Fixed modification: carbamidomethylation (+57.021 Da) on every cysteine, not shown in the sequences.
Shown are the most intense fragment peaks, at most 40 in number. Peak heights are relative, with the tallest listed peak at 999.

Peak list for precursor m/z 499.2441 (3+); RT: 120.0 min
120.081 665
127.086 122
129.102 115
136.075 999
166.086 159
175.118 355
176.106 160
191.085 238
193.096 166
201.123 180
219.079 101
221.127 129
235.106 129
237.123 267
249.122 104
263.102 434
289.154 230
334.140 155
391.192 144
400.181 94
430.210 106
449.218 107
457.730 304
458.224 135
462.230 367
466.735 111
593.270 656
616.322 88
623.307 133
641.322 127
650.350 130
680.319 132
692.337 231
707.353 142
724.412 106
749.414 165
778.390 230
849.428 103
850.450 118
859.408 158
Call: QLLGNDYVMASER (confident)
PTMs: none
Elemental formula: C63H102N18O22S
Calculated monoisotopic mass: 1494.7137 Da
Mass error: -2.1 ppm
Share of listed intensity explained: 36%
Cleavages seen: 6 of 12
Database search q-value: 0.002
Neutral mass: 1494.710 Da
Order not fixed by the main ion series: Q1-D6, S11-E12
Assignments:
120.081 665 ?
127.086 122 ?
129.102 115 ?
136.075 999 Imm-Y
166.086 159 ?
175.118 355 y1
176.106 160 ?
191.085 238 ?
193.096 166 ?
201.123 180 ?
219.079 101 ?
221.127 129 ?
235.106 129 ?
237.123 267 ?
249.122 104 ?
263.102 434 ?
289.154 230 ?
334.140 155 ?
391.192 144 y3
400.181 94 internal LGND
430.210 106 ?
449.218 107 ?
457.730 304 ?
458.224 135 ?
462.230 367 y4
466.735 111 ?
593.270 656 y5
616.322 88 ?
623.307 133 b6-18
641.322 127 b6
650.350 130 ?
680.319 132 ?
692.337 231 y6
707.353 142 ?
724.412 106 ?
749.414 165 ?
778.390 230 ?
849.428 103 ?
850.450 118 ?
859.408 158 ?

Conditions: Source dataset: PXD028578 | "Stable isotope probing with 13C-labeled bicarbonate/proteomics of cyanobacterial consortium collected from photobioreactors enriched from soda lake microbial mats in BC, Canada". This sample is of Phormidium sp. OSCR origin. Recorded for this sample: material: cell pellet; treatment: 13C-bicarbonate (2% 13C); setting: stirred photobioreactor, 16:8 h light:dark. enzyme=trypsin. The mass spectrometer used was Q Exactive, with HCD as the fragmentation method.